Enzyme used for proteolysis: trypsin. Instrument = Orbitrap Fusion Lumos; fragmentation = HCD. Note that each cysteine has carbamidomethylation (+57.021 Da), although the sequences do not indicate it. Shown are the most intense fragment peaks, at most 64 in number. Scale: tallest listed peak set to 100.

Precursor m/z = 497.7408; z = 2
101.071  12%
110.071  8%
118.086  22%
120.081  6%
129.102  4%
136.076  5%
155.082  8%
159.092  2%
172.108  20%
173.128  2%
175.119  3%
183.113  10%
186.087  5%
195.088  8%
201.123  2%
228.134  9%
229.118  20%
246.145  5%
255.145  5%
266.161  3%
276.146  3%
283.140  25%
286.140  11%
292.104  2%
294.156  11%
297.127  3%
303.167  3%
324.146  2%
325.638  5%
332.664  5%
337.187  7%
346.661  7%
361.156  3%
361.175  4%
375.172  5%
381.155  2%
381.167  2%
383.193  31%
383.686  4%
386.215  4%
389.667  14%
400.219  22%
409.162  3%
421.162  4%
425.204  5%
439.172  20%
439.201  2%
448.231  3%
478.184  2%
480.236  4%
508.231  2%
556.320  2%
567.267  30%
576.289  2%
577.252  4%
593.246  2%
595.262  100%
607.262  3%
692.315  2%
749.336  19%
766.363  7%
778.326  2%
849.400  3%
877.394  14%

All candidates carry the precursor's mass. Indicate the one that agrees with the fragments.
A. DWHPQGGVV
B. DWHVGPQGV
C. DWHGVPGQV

C, i.e. DWHGVPGQV. The b and y ions that match come to 8 for A, 10 for B and 12 for C.

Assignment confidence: 98%
Annotated peaks: 101.071: imm(Q), 110.071: imm(H), 118.086: y1, 155.082: int PG, 159.092: imm(W), 186.087: int GQ, 195.088: int HG, 228.134: y2-H2O, 229.118: y2-NH3, 246.145: y2, 283.140: int PGQ, 286.140: y3-NH3, 294.156: int HGV, 303.167: y3, 324.146: int WH, 346.661: b6++, 375.172: b7++, 381.167: int WHG, 383.193: y4-NH3, 400.219: y4, 421.162: b3-H2O, 439.172: b3, 439.201: b8++, 478.184: b4-H2O, 480.236: int WHGV, 567.267: a5, 577.252: b5-H2O, 595.262: b5, 692.315: b6, 749.336: b7, 849.400: a8, 877.394: b8